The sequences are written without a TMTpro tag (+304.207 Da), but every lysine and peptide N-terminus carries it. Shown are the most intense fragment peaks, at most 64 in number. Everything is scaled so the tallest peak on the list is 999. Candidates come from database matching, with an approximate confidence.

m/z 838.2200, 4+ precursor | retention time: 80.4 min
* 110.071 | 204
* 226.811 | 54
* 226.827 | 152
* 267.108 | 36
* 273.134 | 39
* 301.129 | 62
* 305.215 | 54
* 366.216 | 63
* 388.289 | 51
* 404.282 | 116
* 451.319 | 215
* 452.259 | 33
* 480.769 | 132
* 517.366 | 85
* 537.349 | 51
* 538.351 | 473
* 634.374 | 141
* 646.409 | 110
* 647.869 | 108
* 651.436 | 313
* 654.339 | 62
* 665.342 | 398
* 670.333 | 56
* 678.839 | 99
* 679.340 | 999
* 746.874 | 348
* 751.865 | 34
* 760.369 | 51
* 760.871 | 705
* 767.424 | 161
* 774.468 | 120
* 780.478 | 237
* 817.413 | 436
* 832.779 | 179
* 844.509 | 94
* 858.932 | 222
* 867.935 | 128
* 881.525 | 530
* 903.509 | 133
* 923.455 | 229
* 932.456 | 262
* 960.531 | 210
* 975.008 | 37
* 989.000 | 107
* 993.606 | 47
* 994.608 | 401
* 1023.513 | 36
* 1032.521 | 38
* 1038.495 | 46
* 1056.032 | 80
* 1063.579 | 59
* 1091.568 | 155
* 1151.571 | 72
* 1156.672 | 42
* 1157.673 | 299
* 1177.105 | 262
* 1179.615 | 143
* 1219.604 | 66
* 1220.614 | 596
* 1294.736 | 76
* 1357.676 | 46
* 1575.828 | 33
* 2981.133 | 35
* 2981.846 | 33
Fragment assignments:
- y8, 923.455
- y9, 1038.495
- y10, 1151.571
- b3, 634.374
- b5, 844.509
- b8, 1157.673
- b16++, 1156.672
- Imm-H, 110.071
- whole tag, 305.215
Potential peptides:
1) LSEPLLEAGEKPNLVIDEAHNLPSR (confidence 90%)
Modifications: only the fixed ones
Molecular formula: C136[13C]14H247N35[15N]4O46
Precursor error: -0.9 ppm
Matched intensity: 11%
Bonds covered: 6 of 24
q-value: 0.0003
Protein match: Similar to ATP dependent helicase (Bd0255, Q6MR44)
Residues: 366-390
Taxon: Bdellovibrio bacteriovorus
Neutral mass: 3348.851 Da
Residues the ladder does not order: L1-E3, P4-L5, L6-A8, G9-V15, E18-R25
Further peaks fit a co-eluting peptide: VLEQEGMEHYLTEISK (3+, m/z 838.78): y1 451.319, b2 517.366, y2 538.351, b3 646.409, y3 651.436, b4 774.468, y4 780.478, y5 881.525, b5 903.509, b6 960.531, y6 994.608, b7 1091.568, b8 1220.614, y8 1294.736, b9 1357.676

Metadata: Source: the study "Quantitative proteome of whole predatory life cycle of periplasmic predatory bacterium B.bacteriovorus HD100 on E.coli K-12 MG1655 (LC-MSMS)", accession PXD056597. The biological material was derived from Bdellovibrio bacteriovorus HD100. Protein cleavage by trypsin. These spectra were measured on Orbitrap Fusion Lumos.